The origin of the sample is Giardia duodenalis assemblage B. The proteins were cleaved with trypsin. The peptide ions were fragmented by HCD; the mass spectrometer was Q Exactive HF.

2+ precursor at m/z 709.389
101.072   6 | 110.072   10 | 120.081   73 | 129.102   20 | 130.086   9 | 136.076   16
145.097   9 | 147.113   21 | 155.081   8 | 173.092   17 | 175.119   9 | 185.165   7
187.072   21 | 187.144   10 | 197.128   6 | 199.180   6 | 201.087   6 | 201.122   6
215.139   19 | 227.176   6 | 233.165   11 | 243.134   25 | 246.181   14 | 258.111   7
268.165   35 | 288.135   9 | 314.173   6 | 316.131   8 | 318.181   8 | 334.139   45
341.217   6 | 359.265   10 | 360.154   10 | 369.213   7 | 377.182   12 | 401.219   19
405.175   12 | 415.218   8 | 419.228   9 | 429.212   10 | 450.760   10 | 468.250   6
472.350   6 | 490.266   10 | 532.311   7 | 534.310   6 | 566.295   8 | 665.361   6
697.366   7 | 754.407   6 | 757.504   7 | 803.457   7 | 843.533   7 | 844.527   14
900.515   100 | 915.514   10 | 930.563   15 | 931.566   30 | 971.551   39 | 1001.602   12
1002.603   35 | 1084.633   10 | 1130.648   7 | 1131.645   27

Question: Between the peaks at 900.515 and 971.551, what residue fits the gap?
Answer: Observed difference: 71.036. Matching residue: alanine (A). Residue mass: 71.037.

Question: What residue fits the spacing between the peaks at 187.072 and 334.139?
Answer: The gap amounts to 147.067; the matching residue is phenylalanine (F) at residue mass 147.068.

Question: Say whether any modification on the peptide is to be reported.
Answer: No.

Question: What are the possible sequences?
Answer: EGFIAPSAINTVAK
Probability correct: 0.99

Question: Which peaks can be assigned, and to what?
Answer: 120.08 = F immonium; 129.10 = y1-H2O; 130.09 = y1-NH3; 147.11 = y1; 187.07 = b2; 201.12 = y2-NH3; 316.13 = b3-H2O; 318.18 = int GFI; 334.14 = b3; 369.21 = int IAPS; 429.21 = b4-H2O; 450.76 = y9²⁺; 532.31 = y5; 534.31 = y11-NH3²⁺; 803.46 = y8; 900.52 = y9; 971.55 = y10; 1084.63 = y11
Likely co-fragmented peptide: ATIEASSGNLLIVK (2+, m/z 708.41): 173.09 = b2; 246.18 = y2; 359.27 = y3; 415.22 = b4; 472.35 = y4; 843.53 = y8; 930.56 = y9; 1001.60 = y10; 1130.65 = y11